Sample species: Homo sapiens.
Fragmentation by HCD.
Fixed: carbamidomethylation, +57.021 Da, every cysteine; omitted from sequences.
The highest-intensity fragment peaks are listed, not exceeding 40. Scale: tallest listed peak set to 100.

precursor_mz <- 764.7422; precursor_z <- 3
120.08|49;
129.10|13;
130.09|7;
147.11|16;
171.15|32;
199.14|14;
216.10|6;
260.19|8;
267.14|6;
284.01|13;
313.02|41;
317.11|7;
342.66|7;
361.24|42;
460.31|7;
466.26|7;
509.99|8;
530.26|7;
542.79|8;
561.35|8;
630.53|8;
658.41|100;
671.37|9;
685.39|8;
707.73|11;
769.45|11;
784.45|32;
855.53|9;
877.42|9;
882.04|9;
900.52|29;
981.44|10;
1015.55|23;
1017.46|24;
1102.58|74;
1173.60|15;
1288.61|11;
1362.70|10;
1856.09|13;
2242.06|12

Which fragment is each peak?
y1	147.11
y2	260.19
y3	361.24
y4	460.31
y5	561.35
y6	658.41
y8	900.52
y9	1015.55
y10	1102.58
y11	1173.60
b6	671.37
b7	784.45
b8²⁺	466.26
y1-H2O	129.10
y1-NH3	130.09
y7-NH3	769.45
y10-H2O²⁺	542.79
internal SDN	317.11
immonium F	120.08

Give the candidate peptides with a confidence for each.
PTKKSQ(+0.98)IFSTASDNQPTVTIK [99%]

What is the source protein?
Endoplasmic reticulum chaperone BiP (HSPA5, P11021), residues 444 to 464.